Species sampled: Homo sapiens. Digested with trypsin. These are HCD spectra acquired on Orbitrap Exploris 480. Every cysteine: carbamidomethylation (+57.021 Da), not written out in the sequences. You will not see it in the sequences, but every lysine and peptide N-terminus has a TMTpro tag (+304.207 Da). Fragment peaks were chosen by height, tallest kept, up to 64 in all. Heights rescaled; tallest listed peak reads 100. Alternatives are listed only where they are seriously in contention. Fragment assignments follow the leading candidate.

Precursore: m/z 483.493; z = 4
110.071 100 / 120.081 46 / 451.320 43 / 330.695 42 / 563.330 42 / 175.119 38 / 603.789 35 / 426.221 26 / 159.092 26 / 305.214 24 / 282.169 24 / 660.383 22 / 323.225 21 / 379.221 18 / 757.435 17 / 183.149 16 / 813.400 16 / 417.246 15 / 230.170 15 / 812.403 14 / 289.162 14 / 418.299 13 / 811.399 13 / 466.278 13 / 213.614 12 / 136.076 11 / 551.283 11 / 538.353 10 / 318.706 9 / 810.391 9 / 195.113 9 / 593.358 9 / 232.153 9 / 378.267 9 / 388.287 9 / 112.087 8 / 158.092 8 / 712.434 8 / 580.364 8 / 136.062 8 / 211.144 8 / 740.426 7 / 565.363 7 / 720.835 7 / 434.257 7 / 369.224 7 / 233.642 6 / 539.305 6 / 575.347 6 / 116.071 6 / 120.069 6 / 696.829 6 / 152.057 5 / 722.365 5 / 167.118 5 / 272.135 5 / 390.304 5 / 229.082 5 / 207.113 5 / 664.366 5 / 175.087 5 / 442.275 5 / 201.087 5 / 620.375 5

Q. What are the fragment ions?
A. 175.12 y1, 289.16 y2, 426.22 y3, 213.61 y3++, 539.31 y4, 720.84 y11++, 603.79 b7++, 696.83 b8++, 158.09 y1-NH3, 272.14 y2-NH3, 110.07 immonium H, 112.09 immonium R-NH3, 159.09 immonium W, 305.21 whole tag

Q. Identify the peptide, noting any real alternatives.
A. WEAERDDWLHNR
Reliability: 99%
Other contenders: none found

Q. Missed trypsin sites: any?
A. 1, namely after R5.

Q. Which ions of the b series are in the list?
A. b7 and b8.

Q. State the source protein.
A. CCAAT/enhancer-binding protein zeta (CEBPZ, Q03701), residues 1015 to 1026.

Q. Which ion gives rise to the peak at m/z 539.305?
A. Ion y4 is the peak at m/z 539.305: the last 4 residues (LHNR), charge 1+.